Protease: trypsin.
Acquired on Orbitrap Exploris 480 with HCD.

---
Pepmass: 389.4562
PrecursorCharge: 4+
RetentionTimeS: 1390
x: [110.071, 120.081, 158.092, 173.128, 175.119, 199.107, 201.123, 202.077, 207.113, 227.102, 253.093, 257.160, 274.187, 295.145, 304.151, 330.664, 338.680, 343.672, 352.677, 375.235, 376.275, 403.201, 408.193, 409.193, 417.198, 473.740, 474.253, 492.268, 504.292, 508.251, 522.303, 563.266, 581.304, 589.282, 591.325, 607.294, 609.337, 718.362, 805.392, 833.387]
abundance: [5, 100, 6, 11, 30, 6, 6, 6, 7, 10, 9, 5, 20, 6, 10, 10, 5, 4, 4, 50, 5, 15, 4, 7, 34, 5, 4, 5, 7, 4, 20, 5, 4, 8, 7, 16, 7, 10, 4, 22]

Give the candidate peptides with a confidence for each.
- DHRPTPELSFTVR, 99%

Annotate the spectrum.
110.07 (imm. H), 120.08 (imm. F), 158.09 (y1-NH3), 173.13 (int. LS-CO), 175.12 (y1), 199.11 (int. PT), 201.12 (int. LS), 227.10 (int. PE), 253.09 (b2), 257.16 (y2-NH3), 274.19 (y2), 295.15 (b5-H2O++), 304.15 (b5++), 343.67 (b6-H2O++), 352.68 (b6++), 375.24 (y3), 408.19 (b7-H2O++), 409.19 (b3), 417.20 (b7++), 473.74 (b8++), 492.27 (int. HRPT), 504.29 (y4-H2O), 508.25 (b9-H2O++), 522.30 (y4), 589.28 (b5-H2O), 591.33 (y5-H2O), 607.29 (b5), 609.34 (y5), 805.39 (a7), 833.39 (b7)

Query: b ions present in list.
b2, b3, b5, b6, b7 and b8.

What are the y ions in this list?
y1, y2, y3, y4 and y5.

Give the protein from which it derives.
Phospho-sugar mutase (EG352_04050, A0AAD0YTC9, Chryseobacterium indologenes), residues 120 to 132; number of other genes with the same peptide: 4.